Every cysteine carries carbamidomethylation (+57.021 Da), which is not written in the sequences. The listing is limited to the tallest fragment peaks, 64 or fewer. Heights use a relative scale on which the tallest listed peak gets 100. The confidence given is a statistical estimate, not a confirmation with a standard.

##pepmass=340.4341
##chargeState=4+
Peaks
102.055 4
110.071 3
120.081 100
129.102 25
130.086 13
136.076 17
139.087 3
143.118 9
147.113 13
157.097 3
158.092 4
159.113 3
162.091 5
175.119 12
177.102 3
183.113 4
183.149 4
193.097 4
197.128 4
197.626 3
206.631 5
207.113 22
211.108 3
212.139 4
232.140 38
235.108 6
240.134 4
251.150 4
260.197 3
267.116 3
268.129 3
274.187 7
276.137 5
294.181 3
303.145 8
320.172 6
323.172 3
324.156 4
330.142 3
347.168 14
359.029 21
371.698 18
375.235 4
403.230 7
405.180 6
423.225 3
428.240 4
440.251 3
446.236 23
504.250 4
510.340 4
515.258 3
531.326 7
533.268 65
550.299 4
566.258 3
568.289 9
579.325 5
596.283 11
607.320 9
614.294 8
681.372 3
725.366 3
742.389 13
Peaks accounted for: 147.113 is y(1) +K; 423.225 is y(3) +FE; 579.325 is y(4) +R; 742.389 is y(5) +Y; 371.698 is y(5) 2+; 428.240 is y(6) 2+ +I; 276.137 is b(2) +M[Oxidation]K; 405.180 is b(3) +E; 504.250 is b(4) +V; 129.102 is y(1)-H2O; 130.086 is y(1)-NH3; 725.366 is y(5)-NH3; 212.139 is b(2)-CH4SO; 440.251 is b(4)-CH4SO; 320.172 is internal YR; 596.283 is internal YRFE; 102.055 is immonium E; 120.081 is immonium F; 136.076 is immonium Y
Possible sequences: {"M[Oxidation]KEVIYRFEK": "near certain"}
PTMs: oxidation on M1 | Formula: C62H99N15O17S | Calculated mass: 1357.7064 Da | Precursor mass error: +0.7 ppm | Matched intensity: 42% | Bonds covered: 7 of 9 | Observed mass: 1357.707 Da

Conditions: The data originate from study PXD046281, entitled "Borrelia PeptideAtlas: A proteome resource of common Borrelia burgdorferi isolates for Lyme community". Sample from Borreliella burgdorferi. Conditions of this sample: run type: fraction series; strain: B31-5A4; extract: total proteome, high pH reversed-phase fractionation; fraction: fraction 8.